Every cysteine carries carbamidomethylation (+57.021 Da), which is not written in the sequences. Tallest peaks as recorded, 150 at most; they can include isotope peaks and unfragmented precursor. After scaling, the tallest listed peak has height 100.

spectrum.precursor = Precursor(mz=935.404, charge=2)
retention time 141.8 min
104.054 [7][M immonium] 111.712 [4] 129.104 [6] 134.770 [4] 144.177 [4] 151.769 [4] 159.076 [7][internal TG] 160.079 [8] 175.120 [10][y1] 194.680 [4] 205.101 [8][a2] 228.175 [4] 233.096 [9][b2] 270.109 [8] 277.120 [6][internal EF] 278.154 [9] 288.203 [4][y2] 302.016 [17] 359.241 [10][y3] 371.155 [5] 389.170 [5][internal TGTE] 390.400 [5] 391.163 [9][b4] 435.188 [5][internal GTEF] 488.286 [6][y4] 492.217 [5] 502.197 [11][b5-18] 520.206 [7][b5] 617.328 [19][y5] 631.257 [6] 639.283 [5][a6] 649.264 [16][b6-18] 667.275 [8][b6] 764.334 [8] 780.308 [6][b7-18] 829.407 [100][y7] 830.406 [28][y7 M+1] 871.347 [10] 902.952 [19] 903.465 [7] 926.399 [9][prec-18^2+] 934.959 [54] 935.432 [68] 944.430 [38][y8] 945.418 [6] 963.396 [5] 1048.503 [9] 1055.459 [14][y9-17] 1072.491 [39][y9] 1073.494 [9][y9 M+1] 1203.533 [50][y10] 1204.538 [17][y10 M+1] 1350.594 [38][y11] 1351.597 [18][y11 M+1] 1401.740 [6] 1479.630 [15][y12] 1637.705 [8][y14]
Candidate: MTGTEFMQDPDEEALR (prob. 99%)
Modified residues: none | Elemental formula: C77H120N20O30S2 | Calculated mass: 1868.7921 Da | Backbone bonds with an ion: 12 of 15 | Source protein: LIM domain-binding protein 3 (LDB3, O75112) | Residues: 281-296 | Residues whose order the peaks leave open: M1-T2, G3-T4, P10-D11

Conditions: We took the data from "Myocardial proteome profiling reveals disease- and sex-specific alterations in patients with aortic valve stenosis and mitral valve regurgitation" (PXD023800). The specimen is from Homo sapiens. Sample conditions: run type: pooled QC; method: Q Exactive HF-X, label-free data-dependent acquisition, unfractionated. The sample was digested using trypsin. Precursor fragmentation: HCD.